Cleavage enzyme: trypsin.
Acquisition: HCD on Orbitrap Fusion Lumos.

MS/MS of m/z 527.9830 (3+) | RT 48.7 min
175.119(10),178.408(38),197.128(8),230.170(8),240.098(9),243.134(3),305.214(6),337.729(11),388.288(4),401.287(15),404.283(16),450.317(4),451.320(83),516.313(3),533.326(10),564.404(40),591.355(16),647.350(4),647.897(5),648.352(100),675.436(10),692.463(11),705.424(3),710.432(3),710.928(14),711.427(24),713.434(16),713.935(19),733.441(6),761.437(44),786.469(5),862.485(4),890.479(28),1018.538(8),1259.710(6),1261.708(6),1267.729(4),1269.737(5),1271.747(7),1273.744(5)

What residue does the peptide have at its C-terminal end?
Lysine (K)

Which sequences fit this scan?
[+304.2071]-VEDLEQLK[+304.2071]
Match probability: 0.99
Could also be: none found

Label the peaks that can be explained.
y1 +K[+304.2071] at 451.320; y2 +L at 564.404; y3 +Q at 692.463; b1 +[+304.2071]-V at 404.283; b2 +E at 533.326; b3 +D at 648.352; b4 +L at 761.437; b5 +E at 890.479; b6 +Q at 1018.538; y3-NH3 at 675.436; a4 at 733.441; a5 at 862.485; int. LE at 243.134; whole tag at 305.214

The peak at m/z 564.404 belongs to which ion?
m/z 564.404 is assigned as y2, that is, the last 2 residues (LK), charge 1+.

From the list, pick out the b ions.
b1, b2, b3, b4, b5 and b6.